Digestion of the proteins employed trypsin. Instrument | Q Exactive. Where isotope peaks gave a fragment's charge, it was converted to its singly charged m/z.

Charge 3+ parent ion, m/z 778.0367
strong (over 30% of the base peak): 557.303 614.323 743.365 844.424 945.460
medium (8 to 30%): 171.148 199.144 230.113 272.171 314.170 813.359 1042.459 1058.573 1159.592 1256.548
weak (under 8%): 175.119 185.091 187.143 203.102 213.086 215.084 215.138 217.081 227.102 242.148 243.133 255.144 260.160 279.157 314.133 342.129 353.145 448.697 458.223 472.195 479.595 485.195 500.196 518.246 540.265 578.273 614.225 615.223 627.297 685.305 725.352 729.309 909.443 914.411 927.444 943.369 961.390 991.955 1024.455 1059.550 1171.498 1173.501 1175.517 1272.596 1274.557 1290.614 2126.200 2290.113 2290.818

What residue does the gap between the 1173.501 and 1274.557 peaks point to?
The difference is 101.056, which corresponds to threonine (T), residue mass 101.048.

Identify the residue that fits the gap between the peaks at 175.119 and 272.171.
Gap: 97.052 | Match: proline (P) | Residue mass: 97.053

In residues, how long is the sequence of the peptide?
It has 22 residues.

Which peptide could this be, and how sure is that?
1. VVDPESGETQMTLTTEGPSTPR [99%]

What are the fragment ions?
175.119 [y1], 272.171 [y2], 557.303 [y5], 279.157 [y5++], 614.323 [y6], 743.365 [y7], 945.460 [y9], 1159.592 [y11], 199.144 [b2], 314.170 [b3], 540.265 [b5], 627.297 [b6], 813.359 [b8], 914.411 [b9], 1042.459 [b10], 1173.501 [b11], 1274.557 [b12], 255.144 [y2-NH3], 725.352 [y7-H2O], 927.444 [y9-H2O], 1024.455 [b10-H2O], 1256.548 [b12-H2O], 171.148 [a2], 185.091 [internal PS], 187.143 [internal TL-CO], 203.102 [internal TT], 213.086 [internal DP], 215.138 [internal TL], 217.081 [internal ES], 227.102 [internal PE], 230.113 [internal TQ], 314.133 [internal PES], 342.129 [internal DPE], 500.196 [internal PESGE]

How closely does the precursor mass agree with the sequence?
The expected m/z is 778.0373, making the error -0.7 ppm.

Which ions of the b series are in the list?
b2, b3, b5, b6, b8, b9, b10, b11 and b12.

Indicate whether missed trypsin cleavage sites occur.
Missed cleavages: none.

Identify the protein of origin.
Serine/threonine-protein kinase/endoribonuclease IRE2 (ERN2, Q76MJ5), residues 135 to 156.